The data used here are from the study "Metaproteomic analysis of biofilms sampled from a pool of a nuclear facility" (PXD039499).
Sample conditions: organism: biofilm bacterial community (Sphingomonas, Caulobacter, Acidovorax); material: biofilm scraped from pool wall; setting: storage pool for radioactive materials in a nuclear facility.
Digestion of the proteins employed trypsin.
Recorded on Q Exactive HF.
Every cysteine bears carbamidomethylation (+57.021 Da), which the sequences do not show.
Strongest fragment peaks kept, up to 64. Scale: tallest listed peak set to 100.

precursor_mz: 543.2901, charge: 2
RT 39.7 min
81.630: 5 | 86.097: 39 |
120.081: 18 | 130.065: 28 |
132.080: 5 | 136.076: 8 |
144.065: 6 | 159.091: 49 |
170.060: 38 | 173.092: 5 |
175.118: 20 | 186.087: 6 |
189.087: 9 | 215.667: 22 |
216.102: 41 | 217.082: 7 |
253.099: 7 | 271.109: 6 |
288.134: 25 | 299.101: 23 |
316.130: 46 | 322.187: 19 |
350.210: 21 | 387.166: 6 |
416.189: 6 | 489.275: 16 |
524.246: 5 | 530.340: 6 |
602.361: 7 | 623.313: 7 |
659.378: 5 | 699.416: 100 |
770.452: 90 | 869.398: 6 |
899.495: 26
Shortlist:
1) WEAPLVNTR [almost certain]
Modified residues: none
Monoisotopic mass: 1084.5665 Da
Precursor error: -0.8 ppm
Bonds covered: 6 of 8
Precursor neutral mass: 1084.566 Da
Stretches of unproven order: V6-T8
Matched peaks: 86.097: immonium L/I; 159.091: immonium W; 175.118: y1; 288.134: a2; 316.130: b2; 350.210: y6 2+; 387.166: b3; 489.275: y4; 602.361: y5; 699.416: y6; 770.452: y7; 899.495: y8